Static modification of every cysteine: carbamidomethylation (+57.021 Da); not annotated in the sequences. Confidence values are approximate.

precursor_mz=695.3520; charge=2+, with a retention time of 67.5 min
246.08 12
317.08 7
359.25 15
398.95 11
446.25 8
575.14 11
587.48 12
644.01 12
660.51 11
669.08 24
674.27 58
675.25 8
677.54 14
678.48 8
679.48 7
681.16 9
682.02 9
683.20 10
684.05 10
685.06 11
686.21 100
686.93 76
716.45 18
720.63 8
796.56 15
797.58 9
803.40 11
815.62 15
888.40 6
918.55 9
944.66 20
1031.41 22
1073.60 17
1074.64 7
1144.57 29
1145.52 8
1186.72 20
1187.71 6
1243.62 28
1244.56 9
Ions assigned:
- 686.21: precursor-H2O++
- 674.27: b5
- 1144.57: b9
- 1243.62: b10
- 1031.41: b8
- 944.66: y8
- 1186.72: y10
- 716.45: y6
- 1073.60: y9
- 815.62: y7
- 359.25: y3
- 587.48: y5
- 246.08: y2
- 575.14: b4
- 803.40: b6
- 1244.56: b10 isotope
- 446.25: b3
- 1145.52: b9 isotope
- 675.25: b5 isotope
- 317.08: b2
- 1074.64: y9 isotope
- 1187.71: y10 isotope
Match: (+43.01)-CLEEVEDLIVK - 90%
Modifications: carbamylation on the N-terminus
Formula: C59H100N14O22S
Calculated monoisotopic mass: 1388.6857 Da
Share of listed intensity explained: 63%
Backbone bonds with an ion: 9 of 10
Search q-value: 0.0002
Taxon: Mus musculus
Measured neutral mass: 1388.689 Da

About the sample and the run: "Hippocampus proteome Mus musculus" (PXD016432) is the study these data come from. Organism of origin: Mus musculus. Proteolysis: trypsin. The mass spectrometer used was Orbitrap Fusion ETD, with CID as the fragmentation method. Low-resolution MS/MS; allow 0.5 m/z on fragment masses.